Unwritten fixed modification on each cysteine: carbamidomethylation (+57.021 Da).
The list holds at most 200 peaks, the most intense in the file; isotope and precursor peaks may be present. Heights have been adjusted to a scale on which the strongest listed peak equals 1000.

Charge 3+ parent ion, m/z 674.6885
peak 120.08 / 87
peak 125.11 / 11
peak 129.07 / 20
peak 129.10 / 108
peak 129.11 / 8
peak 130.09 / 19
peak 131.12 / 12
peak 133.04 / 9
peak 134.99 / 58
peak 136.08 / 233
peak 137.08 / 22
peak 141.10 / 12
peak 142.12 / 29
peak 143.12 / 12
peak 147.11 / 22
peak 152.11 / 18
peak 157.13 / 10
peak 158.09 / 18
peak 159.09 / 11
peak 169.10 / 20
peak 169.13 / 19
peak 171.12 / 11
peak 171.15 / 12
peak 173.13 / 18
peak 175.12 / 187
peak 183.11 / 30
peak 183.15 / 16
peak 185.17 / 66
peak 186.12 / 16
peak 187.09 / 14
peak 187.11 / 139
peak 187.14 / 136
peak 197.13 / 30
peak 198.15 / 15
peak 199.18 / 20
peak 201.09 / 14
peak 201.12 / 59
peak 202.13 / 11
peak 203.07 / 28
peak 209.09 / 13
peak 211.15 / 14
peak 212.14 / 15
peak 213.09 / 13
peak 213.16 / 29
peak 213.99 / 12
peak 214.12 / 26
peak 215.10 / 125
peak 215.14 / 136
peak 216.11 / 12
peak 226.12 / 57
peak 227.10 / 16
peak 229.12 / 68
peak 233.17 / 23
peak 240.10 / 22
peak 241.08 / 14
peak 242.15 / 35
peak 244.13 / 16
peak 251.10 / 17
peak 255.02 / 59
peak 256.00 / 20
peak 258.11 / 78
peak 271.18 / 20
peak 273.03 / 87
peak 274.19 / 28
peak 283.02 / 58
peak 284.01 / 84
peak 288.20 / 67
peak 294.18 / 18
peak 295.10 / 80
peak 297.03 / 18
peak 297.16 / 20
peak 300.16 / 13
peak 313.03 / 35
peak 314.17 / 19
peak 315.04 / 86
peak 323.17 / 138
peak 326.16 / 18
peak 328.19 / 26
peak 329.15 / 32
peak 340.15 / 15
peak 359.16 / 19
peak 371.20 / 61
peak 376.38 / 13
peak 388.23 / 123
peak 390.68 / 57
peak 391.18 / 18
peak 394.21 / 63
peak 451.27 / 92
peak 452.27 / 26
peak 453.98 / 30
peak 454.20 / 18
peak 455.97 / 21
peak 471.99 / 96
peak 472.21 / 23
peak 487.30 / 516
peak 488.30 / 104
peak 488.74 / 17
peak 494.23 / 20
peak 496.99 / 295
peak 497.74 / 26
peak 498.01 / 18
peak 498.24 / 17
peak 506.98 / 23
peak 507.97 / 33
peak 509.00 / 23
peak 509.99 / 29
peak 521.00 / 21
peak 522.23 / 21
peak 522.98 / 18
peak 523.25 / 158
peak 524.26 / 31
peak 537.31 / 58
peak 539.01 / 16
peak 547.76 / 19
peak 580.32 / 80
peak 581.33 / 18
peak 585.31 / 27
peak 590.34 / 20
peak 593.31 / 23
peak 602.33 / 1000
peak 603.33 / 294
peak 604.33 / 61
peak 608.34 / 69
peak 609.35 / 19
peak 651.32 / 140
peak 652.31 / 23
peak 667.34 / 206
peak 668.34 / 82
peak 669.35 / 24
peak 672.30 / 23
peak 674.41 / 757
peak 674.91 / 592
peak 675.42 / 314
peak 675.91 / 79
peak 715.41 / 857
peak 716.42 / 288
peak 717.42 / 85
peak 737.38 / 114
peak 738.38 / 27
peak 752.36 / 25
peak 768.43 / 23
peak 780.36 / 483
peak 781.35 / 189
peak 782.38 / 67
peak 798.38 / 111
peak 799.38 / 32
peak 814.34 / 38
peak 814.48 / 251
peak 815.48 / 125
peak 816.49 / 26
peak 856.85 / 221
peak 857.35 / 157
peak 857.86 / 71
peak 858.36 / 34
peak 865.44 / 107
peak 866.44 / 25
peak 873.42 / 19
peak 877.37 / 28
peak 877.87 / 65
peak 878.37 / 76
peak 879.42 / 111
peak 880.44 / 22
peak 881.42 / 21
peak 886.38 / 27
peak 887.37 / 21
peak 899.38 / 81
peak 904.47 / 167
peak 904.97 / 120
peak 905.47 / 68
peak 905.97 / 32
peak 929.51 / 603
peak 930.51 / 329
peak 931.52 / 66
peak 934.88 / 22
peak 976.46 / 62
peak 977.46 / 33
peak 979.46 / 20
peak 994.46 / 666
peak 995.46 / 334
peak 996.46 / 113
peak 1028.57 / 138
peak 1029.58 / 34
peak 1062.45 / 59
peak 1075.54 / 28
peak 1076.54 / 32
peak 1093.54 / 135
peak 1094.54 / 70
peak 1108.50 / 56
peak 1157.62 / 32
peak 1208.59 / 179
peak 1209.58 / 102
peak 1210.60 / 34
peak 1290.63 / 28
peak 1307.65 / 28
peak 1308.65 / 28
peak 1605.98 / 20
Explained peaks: y1 175.12, y2 274.19, y3 388.23, y4 487.30, y5 602.33, y6 715.41, y7 814.48, y8 929.51, y9 1028.57, y10 1157.62, y16++ 904.47, b2 215.14, b5 537.31, b6 608.34, b7 737.38, b8 865.44, b11 1208.59, b12 1307.65, y1-NH3 158.09, y3-NH3 371.20, y5-NH3 585.31, b2-H2O 197.13, b3-H2O 294.18, b10-H2O 1075.54, b10-NH3 1076.54, b12-NH3 1290.63, a2 187.14, int(VL-CO) 185.17, int(VN-CO) 186.12, int(VD-CO) 187.11, int(AE) 201.09, int(EV-CO) 201.12, int(VL) 213.16, int(VN) 214.12, int(VD) 215.10, int(PQ) 226.12, int(EV) 229.12, int(EQ-H2O) 240.10, int(EQ) 258.11, int(PQA) 297.16, int(VDV) 314.17, int(PPQ) 323.17, int(DVL) 328.19, int(QAE) 329.15, int(PPQA) 394.21, int(QEVD) 472.21, int(PPQAE) 523.25, int(EV-CO) isotope 202.13, int(VD) isotope 216.11, y4 isotope 488.30, int(PPQAE) isotope 524.26, y5 isotope 603.33, y5 2nd isotope 604.33, b6 isotope 609.35, y6 isotope 716.42, y6 2nd isotope 717.42, b7 isotope 738.38, y7 isotope 815.48, y7 2nd isotope 816.49, y16++ isotope 904.97, y16++ 2nd isotope 905.47, y16++ 3rd isotope 905.97, y8 isotope 930.51, y8 2nd isotope 931.52, y9 isotope 1029.58, b12 isotope 1308.65
Match: LTPPQAEQEVDVLDVNVR
Est. probability: 99%
Other candidates: none found
Calculated monoisotopic mass: 2021.0429 Da
Mass error: +0.4 ppm
Matched intensity: 47%
Protein's organism: Homo sapiens
Neutral mass: 2021.044 Da
Order taken from the database: L1-T2, P3-Q5

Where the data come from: In terms of species, the sample is from Homo sapiens. Ion dissociation was performed by HCD.